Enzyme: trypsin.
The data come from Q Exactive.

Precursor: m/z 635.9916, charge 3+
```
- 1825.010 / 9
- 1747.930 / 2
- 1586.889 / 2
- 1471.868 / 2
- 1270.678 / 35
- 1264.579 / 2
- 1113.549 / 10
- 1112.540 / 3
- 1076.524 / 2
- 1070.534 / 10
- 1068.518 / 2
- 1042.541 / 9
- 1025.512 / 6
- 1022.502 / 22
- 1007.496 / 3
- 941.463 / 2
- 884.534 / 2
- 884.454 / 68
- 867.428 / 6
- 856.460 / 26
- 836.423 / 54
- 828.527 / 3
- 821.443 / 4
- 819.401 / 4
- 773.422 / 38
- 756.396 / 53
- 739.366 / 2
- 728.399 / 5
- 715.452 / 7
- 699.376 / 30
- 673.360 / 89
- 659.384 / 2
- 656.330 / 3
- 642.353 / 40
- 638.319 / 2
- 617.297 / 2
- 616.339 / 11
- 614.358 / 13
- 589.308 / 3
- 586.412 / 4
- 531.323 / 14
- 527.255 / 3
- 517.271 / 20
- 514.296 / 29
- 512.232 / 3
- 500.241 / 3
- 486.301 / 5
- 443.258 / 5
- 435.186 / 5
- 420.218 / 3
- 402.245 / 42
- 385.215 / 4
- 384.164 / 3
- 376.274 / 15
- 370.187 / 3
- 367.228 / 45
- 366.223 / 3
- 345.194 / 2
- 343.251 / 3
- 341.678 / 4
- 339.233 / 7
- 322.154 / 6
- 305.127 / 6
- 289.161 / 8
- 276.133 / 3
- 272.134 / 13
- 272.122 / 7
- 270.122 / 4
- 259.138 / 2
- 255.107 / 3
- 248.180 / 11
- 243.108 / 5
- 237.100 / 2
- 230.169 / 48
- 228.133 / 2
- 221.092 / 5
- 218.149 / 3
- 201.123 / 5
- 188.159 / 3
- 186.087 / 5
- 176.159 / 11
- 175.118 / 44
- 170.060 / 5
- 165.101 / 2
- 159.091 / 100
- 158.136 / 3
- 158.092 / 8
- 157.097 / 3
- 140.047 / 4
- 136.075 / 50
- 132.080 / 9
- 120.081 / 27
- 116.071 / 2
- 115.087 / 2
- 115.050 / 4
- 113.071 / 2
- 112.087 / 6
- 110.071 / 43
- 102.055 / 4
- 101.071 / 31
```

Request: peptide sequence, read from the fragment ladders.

Precursor m/z 635.9916 at 3+ works out to 1904.953 Da neutral mass.

Take water plus a proton (19.018) as the start and read the y series from the C-terminus:
y1 175.118: +156.100 = R
y2 289.161: +114.043 = N
y3 402.245: +113.084 = L/I
y4 517.271: +115.026 = D
y5 616.339: +99.068 = V
y6 673.360: +57.021 = G
y7 836.423: +163.063 = Y
y8 1022.502: +186.079 = W
Whole peptide (MH+) minus the last y ion: 883.46 = a gap, left open

b ladder, read from the N-terminal end, beginning with a proton (1.007):
b1 367.228: +366.221 = H with the terminal +229.16
b2 514.296: +147.068 = F
b3 642.353: +128.057 = Q
b4 699.376: +57.023 = G
b5 756.396: +57.020 = G
b6 884.454: +128.058 = Q
b7 1070.534: +186.080 = W

The assignment is [+229.1629]-HFQGGQWYGVDINR, and calculation gives its mass as 1904.948 Da. The mass differences alone cannot distinguish L from I.

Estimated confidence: high
Fragment matches:
101.07,immonium Q
110.07,immonium H
112.09,immonium R-NH3
115.05,internal-GG
120.08,immonium F
136.08,immonium Y
157.10,internal-GV
158.09,y1-NH3
159.09,immonium W
175.12,y1
186.09,internal-QG
221.09,internal-YG
228.13,internal-IN
230.17,cleaved tag
243.11,internal-QGG
259.14,y4^2
272.12,internal-GVD
272.13,y2-NH3
276.13,internal-FQ
289.16,y2
339.23,a1
341.68,b4-NH3^2
367.23,b1
370.19,b5-NH3^2
385.22,y3-NH3
402.25,y3
435.19,internal-YGVD
486.30,a2
500.24,y4-NH3
514.30,b2
517.27,y4
527.26,b7-NH3^2
614.36,a3
616.34,y5
617.30,b8^2
642.35,b3
656.33,y6-NH3
673.36,y6
699.38,b4
728.40,a5
739.37,b5-NH3
756.40,b5
819.40,y7-NH3
836.42,y7
856.46,a6
867.43,b6-NH3
884.45,b6
1022.50,y8
1042.54,a7
1070.53,b7